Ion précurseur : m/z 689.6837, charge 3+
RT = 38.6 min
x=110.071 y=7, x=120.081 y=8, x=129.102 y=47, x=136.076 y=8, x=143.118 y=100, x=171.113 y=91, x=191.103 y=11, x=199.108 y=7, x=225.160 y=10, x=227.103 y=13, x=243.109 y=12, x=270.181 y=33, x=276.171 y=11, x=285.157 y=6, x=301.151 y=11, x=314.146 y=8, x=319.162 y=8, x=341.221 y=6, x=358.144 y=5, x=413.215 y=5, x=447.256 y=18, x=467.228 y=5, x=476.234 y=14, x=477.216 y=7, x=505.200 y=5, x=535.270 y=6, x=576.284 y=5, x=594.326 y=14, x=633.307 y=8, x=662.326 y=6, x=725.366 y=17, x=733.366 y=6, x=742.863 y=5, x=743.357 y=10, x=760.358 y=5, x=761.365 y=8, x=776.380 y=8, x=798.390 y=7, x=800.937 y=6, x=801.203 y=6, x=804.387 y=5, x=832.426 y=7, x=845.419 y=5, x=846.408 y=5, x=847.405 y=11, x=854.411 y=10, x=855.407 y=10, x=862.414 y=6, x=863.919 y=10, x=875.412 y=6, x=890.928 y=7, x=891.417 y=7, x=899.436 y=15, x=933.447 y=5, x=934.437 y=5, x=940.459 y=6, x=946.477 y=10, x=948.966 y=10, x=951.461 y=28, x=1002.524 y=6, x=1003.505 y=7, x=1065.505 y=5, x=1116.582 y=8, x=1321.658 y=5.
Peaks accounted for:
191.10 y2 +TA
319.16 y3 +Q
447.26 y4 +K
594.33 y5 +F
725.37 y6 +M
854.41 y7 +E
951.46 y8 +P
476.23 y8++
1065.51 y9 +N
1321.66 y11 +KQ
742.86 y12++ +Y
863.92 y14++ +NQ
899.44 y15++ +A
948.97 y16++ +V
171.11 b2 +AV
270.18 b3 +V
341.22 b4 +A
1116.58 b10
301.15 y3-H2O
933.45 y8-H2O
934.44 y8-NH3
467.23 y8-H2O++
855.41 y14-NH3++
890.93 y15-NH3++
940.46 y16-NH3++
143.12 a2
199.11 int PE-CO
227.10 int PE
243.11 int NQ
276.17 int FK
285.16 int VAN
314.15 int ANQ
358.14 int PEM
413.22 int VANQ
535.27 int MFKQ
633.31 int PEMFK
761.37 int PEMFKQ
120.08 Imm-F
136.08 Imm-Y
Best match: AVVANQYKQNPEMFKQTA
Assignment confidence: 99%
Other possibilities: nothing close
Calculated mass: 2066.0255 Da
Precursor error: +1.8 ppm
Explained intensity: 73%
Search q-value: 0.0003
Protein match: Ubiquitin-conjugating enzyme E2 K (UBE2K, P61086)
Position in protein: 128-145
Protein's organism: Homo sapiens
Order not fixed by the main ion series: A1-V2, N5-Q6, K8-Q9, T17-A18

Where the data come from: The study's record names Escherichia coli and Homo sapiens. Recorded for this sample: strain: A549; material: cells. Protease digestion: not performed. Acquisition: HCD on Orbitrap Exploris 480.